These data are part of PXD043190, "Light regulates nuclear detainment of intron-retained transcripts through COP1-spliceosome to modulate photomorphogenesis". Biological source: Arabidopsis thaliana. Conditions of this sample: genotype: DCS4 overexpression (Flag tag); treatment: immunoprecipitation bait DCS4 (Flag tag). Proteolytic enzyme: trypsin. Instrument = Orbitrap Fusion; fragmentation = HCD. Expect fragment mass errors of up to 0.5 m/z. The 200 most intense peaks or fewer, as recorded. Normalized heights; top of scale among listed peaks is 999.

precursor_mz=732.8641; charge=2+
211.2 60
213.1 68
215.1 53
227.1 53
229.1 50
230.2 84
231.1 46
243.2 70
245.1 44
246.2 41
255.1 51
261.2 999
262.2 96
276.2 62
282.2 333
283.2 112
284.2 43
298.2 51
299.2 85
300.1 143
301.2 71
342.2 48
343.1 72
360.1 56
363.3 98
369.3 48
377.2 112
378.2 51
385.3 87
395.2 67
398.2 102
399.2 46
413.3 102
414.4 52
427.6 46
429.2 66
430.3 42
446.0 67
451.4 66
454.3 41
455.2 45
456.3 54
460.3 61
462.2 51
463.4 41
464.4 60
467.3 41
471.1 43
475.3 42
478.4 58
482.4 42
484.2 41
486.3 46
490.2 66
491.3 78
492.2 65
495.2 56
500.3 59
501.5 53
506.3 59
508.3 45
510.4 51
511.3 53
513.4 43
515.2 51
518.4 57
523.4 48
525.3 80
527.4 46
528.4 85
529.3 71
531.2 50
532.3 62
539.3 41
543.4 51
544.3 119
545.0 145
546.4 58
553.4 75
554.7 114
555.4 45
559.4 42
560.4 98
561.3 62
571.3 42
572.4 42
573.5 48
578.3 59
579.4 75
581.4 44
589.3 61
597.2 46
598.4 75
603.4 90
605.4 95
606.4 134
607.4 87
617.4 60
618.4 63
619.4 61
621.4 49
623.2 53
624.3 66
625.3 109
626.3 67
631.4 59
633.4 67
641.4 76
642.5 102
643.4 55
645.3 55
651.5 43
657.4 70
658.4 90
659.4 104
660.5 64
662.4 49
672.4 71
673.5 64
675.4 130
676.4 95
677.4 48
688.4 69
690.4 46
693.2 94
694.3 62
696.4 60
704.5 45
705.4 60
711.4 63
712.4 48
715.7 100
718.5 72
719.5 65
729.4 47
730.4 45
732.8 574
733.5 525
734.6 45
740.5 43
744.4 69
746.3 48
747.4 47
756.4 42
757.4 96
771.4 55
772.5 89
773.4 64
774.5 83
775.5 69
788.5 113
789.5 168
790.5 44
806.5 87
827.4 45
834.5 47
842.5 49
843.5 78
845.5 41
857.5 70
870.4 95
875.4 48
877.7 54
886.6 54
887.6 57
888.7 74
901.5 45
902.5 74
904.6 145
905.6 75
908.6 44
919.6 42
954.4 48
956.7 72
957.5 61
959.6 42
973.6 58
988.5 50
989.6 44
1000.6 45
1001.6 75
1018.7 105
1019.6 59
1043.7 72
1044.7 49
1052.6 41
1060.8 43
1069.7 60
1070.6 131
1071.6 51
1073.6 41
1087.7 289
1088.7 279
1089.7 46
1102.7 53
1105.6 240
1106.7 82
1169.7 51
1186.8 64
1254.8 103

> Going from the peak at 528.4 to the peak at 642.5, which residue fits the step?
The distance between the peaks is 114.1, which fits the residue mass of asparagine (N), 114.0.

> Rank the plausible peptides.
VSIIDNFDNSVIE
Confidence: firm, 99%
Other candidates: nothing close

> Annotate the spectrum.
261.2 (y2) | 282.2 (b3-18) | 300.1 (b3) | 385.3 (a4) | 413.3 (b4) | 510.4 (b5-18) | 528.4 (b5) | 625.3 (b6-17) | 642.5 (b6) | 643.4 (b6 isotope) | 658.4 (y6-18) | 659.4 (y6-17) | 772.5 (b7-17) | 789.5 (b7) | 790.5 (b7 isotope) | 806.5 (y7-17) | 886.6 (b8-18) | 904.6 (b8) | 905.6 (b8 isotope) | 1000.6 (b9-18) | 1018.7 (b9) | 1019.6 (b9 isotope) | 1087.7 (b10-18) | 1105.6 (b10) | 1106.7 (b10 isotope)

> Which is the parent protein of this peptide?
Bifunctional UDP-glucose 4-epimerase and UDP-xylose 4-epimerase 1 (UGE1, Q42605), residues 33 to 45; number of other genes with the same peptide: 1.